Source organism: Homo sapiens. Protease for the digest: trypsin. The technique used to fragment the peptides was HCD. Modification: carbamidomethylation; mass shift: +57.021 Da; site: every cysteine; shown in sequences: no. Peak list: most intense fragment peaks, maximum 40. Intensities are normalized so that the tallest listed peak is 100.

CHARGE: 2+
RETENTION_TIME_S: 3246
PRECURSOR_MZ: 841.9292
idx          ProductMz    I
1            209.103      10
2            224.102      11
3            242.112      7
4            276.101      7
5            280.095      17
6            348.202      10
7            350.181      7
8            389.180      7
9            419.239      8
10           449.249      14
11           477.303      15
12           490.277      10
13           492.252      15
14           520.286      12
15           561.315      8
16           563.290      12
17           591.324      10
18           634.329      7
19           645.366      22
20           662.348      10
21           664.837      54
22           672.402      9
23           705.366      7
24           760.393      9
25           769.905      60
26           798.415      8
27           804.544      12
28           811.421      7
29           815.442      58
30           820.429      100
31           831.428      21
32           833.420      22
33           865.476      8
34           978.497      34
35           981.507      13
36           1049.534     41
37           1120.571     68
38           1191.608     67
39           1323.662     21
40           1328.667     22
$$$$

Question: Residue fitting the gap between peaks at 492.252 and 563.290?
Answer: Subtraction gives 71.038, which matches the residue mass of alanine (A) (71.037).

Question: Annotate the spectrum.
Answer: 1120.571 (y11) | 1191.608 (y12) | 769.905 (y15^2+) | 664.837 (y13^2+) | 1049.534 (y10) | 978.497 (y9) | 645.366 (y6) | 833.420 (precursor-NH3^2+) | 1328.667 (y13) | 831.428 (y8) | 492.252 (b4) | 563.290 (b5) | 224.102 (b2-H2O) | 209.103 (int. HA) | 348.202 (int. PLH) | 490.277 (int. PLHAA) | 760.393 (y7) | 419.239 (int. PLHA) | 561.315 (int. PLHAAA) | 242.112 (b2) | 634.329 (b6) | 705.366 (b7)

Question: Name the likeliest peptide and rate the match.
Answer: (carb)-TPLHAAAFADNVSGLR, probability 0.99

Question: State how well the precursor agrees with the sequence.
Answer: theoretical_mz=841.9341; error=-5.8 ppm.

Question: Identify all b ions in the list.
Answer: b2, b4, b5, b6 and b7.